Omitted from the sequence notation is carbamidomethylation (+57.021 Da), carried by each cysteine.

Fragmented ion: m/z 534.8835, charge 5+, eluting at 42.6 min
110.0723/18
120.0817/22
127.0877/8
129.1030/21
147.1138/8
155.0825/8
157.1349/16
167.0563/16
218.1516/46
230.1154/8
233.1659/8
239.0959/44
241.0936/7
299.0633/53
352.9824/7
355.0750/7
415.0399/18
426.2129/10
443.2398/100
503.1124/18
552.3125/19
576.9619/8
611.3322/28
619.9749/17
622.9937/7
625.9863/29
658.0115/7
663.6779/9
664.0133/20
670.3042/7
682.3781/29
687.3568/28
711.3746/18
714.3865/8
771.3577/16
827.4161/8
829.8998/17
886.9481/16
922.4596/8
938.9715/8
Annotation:
- imm H, 110.0723
- imm F, 120.0817
- int. GP-CO, 127.0877
- y1-H2O, 129.1030
- y1, 147.1138
- int. GP, 155.0825
- y2, 218.1516
- int. TQ, 230.1154
- b4-NH3, 426.2129
- b4, 443.2398
- y15+++, 576.9619
- b6, 611.3322
- y16+++, 625.9863
- y17+++, 663.6779
- y6, 670.3042
- y18+++, 687.3568
- y7, 771.3577
Match: RTQGPAALFDDHKLVLHTSSYDAK (confidence 0.90)
Chemical formula: C118H184N34O37
Error: +9.3 ppm
Explained intensity: 50%
Bonds covered: 9 of 23
Measured neutral mass: 2669.381 Da
Order not fixed by the main ion series: R1-G4, P5-A6, D10-H17, S19-D22

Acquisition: Sample organism: Homo sapiens. Peptides were fragmented with HCD.